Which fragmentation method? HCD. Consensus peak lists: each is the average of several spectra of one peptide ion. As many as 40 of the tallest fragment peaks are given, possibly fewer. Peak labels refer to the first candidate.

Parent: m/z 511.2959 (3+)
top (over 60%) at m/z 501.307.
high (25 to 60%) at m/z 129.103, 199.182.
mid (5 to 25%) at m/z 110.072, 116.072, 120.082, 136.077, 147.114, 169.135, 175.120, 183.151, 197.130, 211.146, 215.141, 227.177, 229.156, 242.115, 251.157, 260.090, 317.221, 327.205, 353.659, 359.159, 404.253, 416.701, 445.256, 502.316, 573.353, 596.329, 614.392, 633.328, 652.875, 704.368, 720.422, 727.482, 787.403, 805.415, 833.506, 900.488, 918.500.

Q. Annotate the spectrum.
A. 147.11 (y1 +K), 317.22 (y3 +GL), 404.25 (y4 +S), 501.31 (y5 +P), 251.16 (y5^2+), 614.39 (y6 +I), 727.48 (y7 +L), 633.33 (b5), 704.37 (b6 +A), 805.42 (b7 +T), 918.50 (b8 +L), 129.10 (y1-H2O), 787.40 (b7-H2O), 900.49 (b8-H2O), 183.15 (internal-IP-CO), 197.13 (internal-TL-H2O), 199.18 (internal-LI-CO), 211.15 (internal-IP), 215.14 (internal-TL), 227.18 (internal-LI), 242.12 (internal-PSG), 120.08 (imm(F)), 502.32 (y5 iso1)

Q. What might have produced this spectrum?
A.
1. KLFEDATLIPSGLK (0.99)